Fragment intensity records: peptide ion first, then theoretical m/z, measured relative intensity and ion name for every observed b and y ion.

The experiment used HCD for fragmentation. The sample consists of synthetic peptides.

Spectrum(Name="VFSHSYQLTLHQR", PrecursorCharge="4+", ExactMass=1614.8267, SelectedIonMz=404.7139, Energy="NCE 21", mz_array=[220.622, 247.144, 277.164, 303.178, 327.688, 384.230, 428.227, 440.236, 448.259, 457.237, 506.260, 529.791, 553.320, 573.307, 641.836, 654.368, 685.352, 767.452], intensity_array=[3.0, 2.0, 2.0, 3.0, 2.0, 2.0, 17.0, 10.0, 2.0, 44.0, 100.0, 3.0, 6.0, 11.0, 4.0, 5.0, 1.0, 2.0], ion=["y3^2", "b2", "y4^2", "y2", "y5^2", "y6^2", "y10^3", "y3", "y7^2", "y11^3", "y12^3", "y8^2", "y4", "y9^2", "y10^2", "y5", "y11^2", "y6"])

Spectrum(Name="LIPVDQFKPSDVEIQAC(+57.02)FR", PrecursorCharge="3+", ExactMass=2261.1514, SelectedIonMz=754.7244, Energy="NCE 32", mz_array=[175.119, 227.175, 322.187, 482.218, 553.255, 661.314, 681.314, 725.361, 794.398, 798.896, 855.459, 920.438, 923.440, 969.973, 1018.499, 1022.509, 1137.536, 1224.568, 1321.620, 1449.715], intensity_array=[9.3, 24.7, 10.3, 15.5, 48.5, 7.2, 73.2, 17.5, 39.2, 6.2, 6.2, 23.7, 30.9, 15.5, 73.2, 21.7, 6.2, 10.3, 100.0, 9.3], ion=["y1", "b2", "y2", "y3", "y4", "y11^2", "y5", "y12^2", "y6", "y13^2", "b15^2", "y15^2", "y7", "y16^2", "y17^2", "y8", "y9", "y10", "y11", "y12"])

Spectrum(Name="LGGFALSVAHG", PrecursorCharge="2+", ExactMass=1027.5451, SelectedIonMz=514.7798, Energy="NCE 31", mz_array=[171.113, 213.098, 228.134, 284.135, 292.164, 375.203, 383.204, 401.216, 446.240, 458.238, 470.236, 559.324, 583.320, 646.356, 654.357, 801.425, 858.447, 915.468], intensity_array=[49.0, 69.0, 60.0, 46.0, 23.0, 10.0, 18.0, 16.0, 57.0, 3.0, 83.0, 3.0, 77.0, 4.0, 100.0, 17.0, 36.0, 77.0], ion=["b2", "y2", "b3", "y3", "y6^2", "b4", "y4", "y8^2", "b5", "y10^2", "y5", "b6", "y6", "b7", "y7", "y8", "y9", "y10"])

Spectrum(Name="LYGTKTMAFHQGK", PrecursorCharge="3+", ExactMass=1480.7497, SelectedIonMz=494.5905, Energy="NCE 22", mz_array=[277.155, 308.664, 332.193, 469.252, 524.274, 574.798, 603.308, 616.320, 684.840, 687.357, 866.444, 919.445], intensity_array=[12.0, 2.0, 1.0, 3.0, 2.0, 3.0, 100.0, 4.0, 46.0, 3.0, 2.0, 2.0], ion=["b2", "y5^2", "y3", "y4", "y9^2", "y10^2", "y11^2", "y5", "y12^2", "y6", "b8", "y8"])

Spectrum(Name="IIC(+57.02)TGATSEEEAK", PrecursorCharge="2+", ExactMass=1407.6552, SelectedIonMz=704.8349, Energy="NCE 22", mz_array=[147.113, 218.150, 227.175, 347.193, 387.206, 476.235, 488.254, 545.275, 591.751, 605.278, 616.312, 648.293, 692.310, 717.360, 793.357, 864.395, 921.416, 1022.464, 1182.494, 1191.520, 1262.557, 1295.578], intensity_array=[3.0, 3.0, 39.0, 2.0, 27.0, 3.0, 7.0, 4.0, 100.0, 3.0, 6.0, 14.0, 10.0, 3.0, 15.0, 10.0, 27.0, 30.0, 55.0, 2.0, 1.0, 1.0], ion=["y1", "y2", "b2", "y3", "b3", "y4", "b4", "b5", "y11^2", "y5", "b6", "y12^2", "y6", "b7", "y7", "y8", "y9", "y10", "y11", "b11", "b12", "y12"])

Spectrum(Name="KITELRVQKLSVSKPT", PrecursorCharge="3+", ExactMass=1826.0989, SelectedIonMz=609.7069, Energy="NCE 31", mz_array=[120.066, 217.118, 242.186, 343.234, 345.213, 432.245, 484.798, 531.314, 548.846, 605.388, 618.346, 648.904, 678.422, 698.438, 731.430, 741.954, 742.943, 793.467, 806.001, 850.009, 968.589, 1096.684, 1395.868, 1482.900], intensity_array=[6.0, 100.0, 7.0, 2.0, 4.0, 3.0, 2.0, 2.0, 5.0, 8.0, 5.0, 4.0, 6.0, 8.0, 3.0, 23.0, 12.0, 50.0, 45.0, 21.0, 4.0, 2.0, 1.0, 2.0], ion=["y1", "y2", "b2", "b3", "y3", "y4", "b8^2", "y5", "b9^2", "b10^2", "y6", "b11^2", "y12^2", "b12^2", "y7", "b13^2", "y13^2", "y14^2", "b14^2", "y15^2", "b8", "b9", "b12", "b13"])

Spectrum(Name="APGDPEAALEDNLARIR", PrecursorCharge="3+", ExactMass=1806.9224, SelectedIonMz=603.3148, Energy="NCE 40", mz_array=[169.097, 175.119, 226.119, 288.203, 341.146, 371.738, 429.251, 493.773, 550.315, 585.833, 621.352, 685.873, 734.399, 742.468, 791.913, 820.424, 857.495, 986.538], intensity_array=[18.0, 78.0, 12.0, 9.0, 12.0, 25.0, 10.0, 3.0, 7.0, 11.0, 29.0, 15.0, 100.0, 11.0, 3.0, 18.0, 3.0, 3.0], ion=["b2", "y1", "b3", "y2", "b4", "y6^2", "y7^2", "y8^2", "y9^2", "y10^2", "y11^2", "y12^2", "y13^2", "y6", "y14^2", "y15^2", "y7", "y8"])

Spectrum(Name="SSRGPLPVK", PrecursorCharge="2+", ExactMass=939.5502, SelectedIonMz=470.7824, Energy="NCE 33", mz_array=[147.113, 243.127, 246.181, 299.669, 331.172, 343.234, 348.195, 388.194, 397.730, 485.247, 598.331, 610.392, 695.383, 794.452], intensity_array=[31.0, 4.0, 5.0, 6.0, 5.0, 20.0, 38.0, 3.0, 1.0, 2.0, 100.0, 2.0, 3.0, 19.0], ion=["y1", "b5^2", "y2", "b6^2", "b3", "y3", "b7^2", "b4", "b8^2", "b5", "b6", "y6", "b7", "b8"])